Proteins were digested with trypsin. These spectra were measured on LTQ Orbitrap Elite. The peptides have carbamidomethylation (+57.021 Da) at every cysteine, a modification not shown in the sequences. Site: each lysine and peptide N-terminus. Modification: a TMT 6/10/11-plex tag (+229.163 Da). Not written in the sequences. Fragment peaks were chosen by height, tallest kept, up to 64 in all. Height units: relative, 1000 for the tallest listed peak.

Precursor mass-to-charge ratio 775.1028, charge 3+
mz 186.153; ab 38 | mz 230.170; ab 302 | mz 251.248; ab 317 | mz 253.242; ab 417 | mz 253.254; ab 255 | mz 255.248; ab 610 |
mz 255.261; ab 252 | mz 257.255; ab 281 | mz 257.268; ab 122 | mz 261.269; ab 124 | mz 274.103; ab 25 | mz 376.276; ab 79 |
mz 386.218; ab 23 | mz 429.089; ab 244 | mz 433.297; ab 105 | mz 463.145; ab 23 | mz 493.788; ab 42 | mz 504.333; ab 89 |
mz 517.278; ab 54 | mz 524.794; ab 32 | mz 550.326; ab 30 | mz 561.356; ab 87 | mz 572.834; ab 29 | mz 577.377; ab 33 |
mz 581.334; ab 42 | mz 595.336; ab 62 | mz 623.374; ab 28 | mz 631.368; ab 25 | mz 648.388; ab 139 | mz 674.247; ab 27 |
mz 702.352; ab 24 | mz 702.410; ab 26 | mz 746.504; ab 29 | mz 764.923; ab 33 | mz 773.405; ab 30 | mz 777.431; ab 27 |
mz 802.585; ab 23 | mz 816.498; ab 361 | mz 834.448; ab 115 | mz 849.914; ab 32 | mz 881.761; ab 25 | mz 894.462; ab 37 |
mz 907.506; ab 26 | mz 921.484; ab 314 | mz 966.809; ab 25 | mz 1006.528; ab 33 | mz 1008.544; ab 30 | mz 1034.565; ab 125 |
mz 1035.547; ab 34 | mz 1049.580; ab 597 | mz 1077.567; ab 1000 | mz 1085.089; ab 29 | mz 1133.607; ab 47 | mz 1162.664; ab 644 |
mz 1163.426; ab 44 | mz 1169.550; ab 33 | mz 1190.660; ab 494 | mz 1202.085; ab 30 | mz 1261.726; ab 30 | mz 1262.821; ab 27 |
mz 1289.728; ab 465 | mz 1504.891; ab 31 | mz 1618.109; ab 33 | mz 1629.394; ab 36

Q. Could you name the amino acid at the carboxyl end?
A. Lysine (K)

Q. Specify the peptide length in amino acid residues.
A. Peptide length = 16 residues.

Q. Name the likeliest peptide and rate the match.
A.
#1 NKDTCIVISGESGAGK, almost certain, 99%

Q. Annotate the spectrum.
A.
230.17  whole tag
274.10  int(SGE)
376.28  y1
433.30  y2
504.33  y3
561.36  y4
648.39  y5
777.43  y6
816.50  b3
834.45  y7
921.48  y8
1034.57  y9
1049.58  a5
1077.57  b5
1162.66  a6
1190.66  b6
1261.73  a7
1289.73  b7